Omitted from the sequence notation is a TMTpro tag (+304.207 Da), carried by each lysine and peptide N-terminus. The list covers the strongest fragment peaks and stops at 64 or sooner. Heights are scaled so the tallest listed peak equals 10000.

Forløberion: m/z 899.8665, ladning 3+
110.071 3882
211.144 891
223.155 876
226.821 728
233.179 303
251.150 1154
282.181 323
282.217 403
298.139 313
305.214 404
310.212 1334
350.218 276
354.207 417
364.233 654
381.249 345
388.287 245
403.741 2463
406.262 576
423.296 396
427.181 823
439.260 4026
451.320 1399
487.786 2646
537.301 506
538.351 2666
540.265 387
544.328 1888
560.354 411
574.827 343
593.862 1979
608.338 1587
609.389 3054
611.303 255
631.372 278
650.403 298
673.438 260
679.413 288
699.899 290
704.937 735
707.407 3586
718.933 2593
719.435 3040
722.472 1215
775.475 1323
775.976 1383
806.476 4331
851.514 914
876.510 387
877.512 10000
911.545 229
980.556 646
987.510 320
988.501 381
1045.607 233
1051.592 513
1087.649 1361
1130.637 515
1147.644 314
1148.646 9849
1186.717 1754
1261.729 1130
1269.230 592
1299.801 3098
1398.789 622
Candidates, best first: {"TMAVVAPLVLHLPAEEIASK": 0.99}
Modifications: only the fixed ones; Molecular formula: C111[13C]14H211N25[15N]4O33S; Calculated monoisotopic mass: 2696.5796 Da; Precursor error: -0.7 ppm; Share of listed intensity explained: 79%
What each peak is:
- 110.071: immonium H
- 211.144: internal PL
- 223.155: internal LH-28
- 251.150: internal LH
- 282.181: internal APL
- 298.139: internal PAE
- 305.214: tag ion
- 310.212: internal PLV
- 350.218: internal VLH
- 364.233: internal LHL
- 381.249: internal VAPL
- 406.262: b1
- 423.296: internal PLVL
- 427.181: internal PAEE
- 451.320: y1
- 537.301: b2
- 538.351: y2
- 540.265: internal PAEEI
- 560.354: internal PLVLH
- 574.827: y8(2+)
- 608.338: b3
- 609.389: y3
- 611.303: internal PAEEIA
- 631.372: y9(2+)
- 673.438: internal PLVLHL
- 679.413: a4
- 699.899: y10(2+)
- 707.407: b4
- 718.933: b11(2+)
- 719.435: b11(2+) iso1
- 722.472: y4
- 775.475: b12(2+)
- 775.976: b12(2+) iso1
- 806.476: b5
- 851.514: y5
- 877.512: b6
- 980.556: y6
- 1051.592: y7
- 1087.649: b8
- 1130.637: y8-18
- 1148.646: y8
- 1186.717: b9
- 1261.729: y9
- 1299.801: b10
- 1398.789: y10

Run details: Proteins were proteolysed with trypsin. For these measurements the instrument was Orbitrap Fusion Lumos.